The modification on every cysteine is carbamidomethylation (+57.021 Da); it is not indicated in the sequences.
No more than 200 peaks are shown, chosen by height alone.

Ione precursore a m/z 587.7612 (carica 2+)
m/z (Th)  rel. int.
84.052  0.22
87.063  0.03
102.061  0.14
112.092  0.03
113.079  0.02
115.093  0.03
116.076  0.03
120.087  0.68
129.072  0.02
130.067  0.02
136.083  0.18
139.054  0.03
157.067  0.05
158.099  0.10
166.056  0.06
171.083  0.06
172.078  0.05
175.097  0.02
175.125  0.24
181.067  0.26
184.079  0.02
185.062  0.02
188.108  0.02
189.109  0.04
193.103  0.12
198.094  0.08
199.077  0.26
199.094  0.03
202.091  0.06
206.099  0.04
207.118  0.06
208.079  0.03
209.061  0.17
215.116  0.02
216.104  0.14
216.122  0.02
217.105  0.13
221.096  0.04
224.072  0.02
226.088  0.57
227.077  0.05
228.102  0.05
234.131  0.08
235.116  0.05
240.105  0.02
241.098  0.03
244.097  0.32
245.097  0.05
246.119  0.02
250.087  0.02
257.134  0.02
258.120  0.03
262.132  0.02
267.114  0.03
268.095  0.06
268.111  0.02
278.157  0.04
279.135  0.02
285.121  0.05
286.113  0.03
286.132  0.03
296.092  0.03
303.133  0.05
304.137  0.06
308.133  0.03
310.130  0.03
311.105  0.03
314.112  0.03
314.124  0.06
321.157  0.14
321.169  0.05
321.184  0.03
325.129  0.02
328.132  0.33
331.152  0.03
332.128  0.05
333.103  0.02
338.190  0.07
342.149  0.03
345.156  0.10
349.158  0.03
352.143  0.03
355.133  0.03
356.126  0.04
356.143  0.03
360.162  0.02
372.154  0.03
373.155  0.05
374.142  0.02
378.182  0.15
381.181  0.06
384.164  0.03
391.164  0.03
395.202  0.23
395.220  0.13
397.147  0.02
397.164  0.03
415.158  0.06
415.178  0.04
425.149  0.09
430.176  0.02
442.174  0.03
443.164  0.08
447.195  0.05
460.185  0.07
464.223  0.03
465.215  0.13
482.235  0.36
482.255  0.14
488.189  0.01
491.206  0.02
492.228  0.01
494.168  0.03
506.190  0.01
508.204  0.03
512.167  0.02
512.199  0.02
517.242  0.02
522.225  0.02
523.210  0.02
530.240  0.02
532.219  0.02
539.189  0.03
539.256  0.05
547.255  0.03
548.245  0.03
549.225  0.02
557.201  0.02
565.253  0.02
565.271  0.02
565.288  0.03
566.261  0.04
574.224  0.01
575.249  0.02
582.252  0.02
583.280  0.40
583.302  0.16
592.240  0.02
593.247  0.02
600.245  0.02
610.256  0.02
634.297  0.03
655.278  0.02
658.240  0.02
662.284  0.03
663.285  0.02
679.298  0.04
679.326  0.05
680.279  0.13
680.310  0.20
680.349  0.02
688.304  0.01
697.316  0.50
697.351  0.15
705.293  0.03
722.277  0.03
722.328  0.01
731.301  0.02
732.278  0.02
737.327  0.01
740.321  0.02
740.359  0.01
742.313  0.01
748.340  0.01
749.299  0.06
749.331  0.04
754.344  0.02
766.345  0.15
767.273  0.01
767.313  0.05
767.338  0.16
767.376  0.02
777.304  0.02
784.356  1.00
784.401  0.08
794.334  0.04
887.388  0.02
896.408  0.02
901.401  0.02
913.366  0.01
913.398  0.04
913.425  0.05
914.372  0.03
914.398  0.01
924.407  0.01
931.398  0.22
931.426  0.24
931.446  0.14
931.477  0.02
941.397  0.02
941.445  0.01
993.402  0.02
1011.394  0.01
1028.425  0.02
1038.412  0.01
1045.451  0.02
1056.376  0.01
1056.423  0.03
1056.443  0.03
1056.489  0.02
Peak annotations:
- 244.097: b2
- 321.157: y2-NH3
- 373.155: b3-H2O
- 378.182: y3-NH3
- 384.164: y7-NH3²⁺
- 391.164: b3
- 395.202: y3
- 460.185: b4-H2O
- 464.223: y4-H2O
- 465.215: y4-NH3
- 482.235: y4
- 565.271: y5-H2O
- 566.261: y5-NH3
- 574.224: b5-H2O
- 583.280: y5
- 592.240: b5
- 679.326: y6-H2O
- 680.310: y6-NH3
- 697.316: y6
- 766.345: y7-H2O
- 767.338: y7-NH3
- 784.356: y7
- 913.425: y8-H2O
- 931.426: y8
- 1028.425: y9-NH3
- 1045.451: y9
Peptide candidates:
1) ENFSNTSGYR, very high, 99%
Modifications: none
Elemental formula: C49H71N15O19
Monoisotopic mass: 1173.5051 Da
Matched intensity: 32%
Bond coverage: 7 of 9
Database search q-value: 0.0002
Neutral mass: 1173.508 Da

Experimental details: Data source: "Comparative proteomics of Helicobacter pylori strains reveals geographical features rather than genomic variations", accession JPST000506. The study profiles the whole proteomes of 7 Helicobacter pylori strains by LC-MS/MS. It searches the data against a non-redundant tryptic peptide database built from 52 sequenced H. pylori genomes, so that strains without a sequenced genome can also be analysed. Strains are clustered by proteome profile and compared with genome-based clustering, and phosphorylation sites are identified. The sample: organism: Helicobacter pylori. Enzyme used for proteolysis: trypsin.